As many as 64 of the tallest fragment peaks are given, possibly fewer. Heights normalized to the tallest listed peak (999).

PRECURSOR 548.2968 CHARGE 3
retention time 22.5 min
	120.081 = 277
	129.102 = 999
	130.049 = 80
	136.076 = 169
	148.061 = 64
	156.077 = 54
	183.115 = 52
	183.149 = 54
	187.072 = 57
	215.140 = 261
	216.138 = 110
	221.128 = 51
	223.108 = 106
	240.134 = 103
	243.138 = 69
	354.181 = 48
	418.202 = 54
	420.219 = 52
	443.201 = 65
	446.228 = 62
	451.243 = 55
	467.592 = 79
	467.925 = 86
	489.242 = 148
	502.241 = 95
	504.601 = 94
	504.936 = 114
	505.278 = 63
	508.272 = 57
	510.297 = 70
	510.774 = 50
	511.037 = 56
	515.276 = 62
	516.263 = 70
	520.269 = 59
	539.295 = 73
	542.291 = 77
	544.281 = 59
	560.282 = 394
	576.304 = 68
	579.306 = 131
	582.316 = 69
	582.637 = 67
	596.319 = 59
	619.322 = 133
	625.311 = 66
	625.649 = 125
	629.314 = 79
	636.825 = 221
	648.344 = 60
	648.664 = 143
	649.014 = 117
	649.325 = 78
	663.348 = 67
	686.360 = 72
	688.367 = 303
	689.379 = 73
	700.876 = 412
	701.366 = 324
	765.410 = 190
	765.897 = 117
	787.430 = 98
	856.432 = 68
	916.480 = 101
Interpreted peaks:
418.202,y4
489.242,y5
560.282,y6
688.367,y7
787.430,y8
916.480,y9
579.306,y11^2
636.825,y12^2
700.876,y13^2
765.410,y14^2
243.138,b2
856.432,b7
582.316,b5-NH3
420.219,b7-NH3^2
215.140,a2
542.291,parent-H2O^3
Possible peptides:
1. LEKDLQEVKAAARDG	confident
Modifications: none
Elemental formula: C69H119N21O25
Calculated monoisotopic mass: 1641.8686 Da
Precursor error: -0.0 ppm
Protein match: Talin-1 (TLN1, Q9Y490)
Taxon: Homo sapiens

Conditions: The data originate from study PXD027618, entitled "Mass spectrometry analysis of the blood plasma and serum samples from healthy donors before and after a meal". The sample material stems from Homo sapiens. The experiment did not involve protease digestion of the sample. Instrument: Q Exactive HF.